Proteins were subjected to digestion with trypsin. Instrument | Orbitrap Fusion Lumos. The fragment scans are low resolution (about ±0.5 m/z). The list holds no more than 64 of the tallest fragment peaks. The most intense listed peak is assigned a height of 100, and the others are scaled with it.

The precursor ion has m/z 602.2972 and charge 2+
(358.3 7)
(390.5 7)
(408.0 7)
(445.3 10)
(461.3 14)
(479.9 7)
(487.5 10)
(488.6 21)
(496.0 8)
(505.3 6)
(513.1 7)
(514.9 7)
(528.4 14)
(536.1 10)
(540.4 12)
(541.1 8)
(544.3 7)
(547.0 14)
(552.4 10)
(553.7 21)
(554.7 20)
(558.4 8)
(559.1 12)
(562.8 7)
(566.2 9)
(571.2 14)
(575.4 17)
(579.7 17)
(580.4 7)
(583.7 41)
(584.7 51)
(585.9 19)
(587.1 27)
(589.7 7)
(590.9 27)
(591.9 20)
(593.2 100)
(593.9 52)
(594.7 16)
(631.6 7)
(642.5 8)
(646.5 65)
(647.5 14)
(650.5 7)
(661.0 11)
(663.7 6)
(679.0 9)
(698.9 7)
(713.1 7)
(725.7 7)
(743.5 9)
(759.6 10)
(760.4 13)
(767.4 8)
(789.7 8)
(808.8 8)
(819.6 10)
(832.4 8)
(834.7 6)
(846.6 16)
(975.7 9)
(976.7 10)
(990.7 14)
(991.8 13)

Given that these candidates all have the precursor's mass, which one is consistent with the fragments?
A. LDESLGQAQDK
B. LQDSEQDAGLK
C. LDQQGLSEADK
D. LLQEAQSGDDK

A, that is, LDESLGQAQDK. Ion matches (b and y): 12 for A, 2 for B, 2 for C and 0 for D.

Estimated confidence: confident, 99%
Marked peaks: 390.5 (y3); 461.3 (y4); 646.5 (y6); 759.6 (y7); 846.6 (y8); 975.7 (y9); 488.6 (y9(2+)); 358.3 (b3); 445.3 (b4); 558.4 (b5); 743.5 (b7); 540.4 (b5-18); 593.2 (p-18(2+)); 647.5 (y6 13C)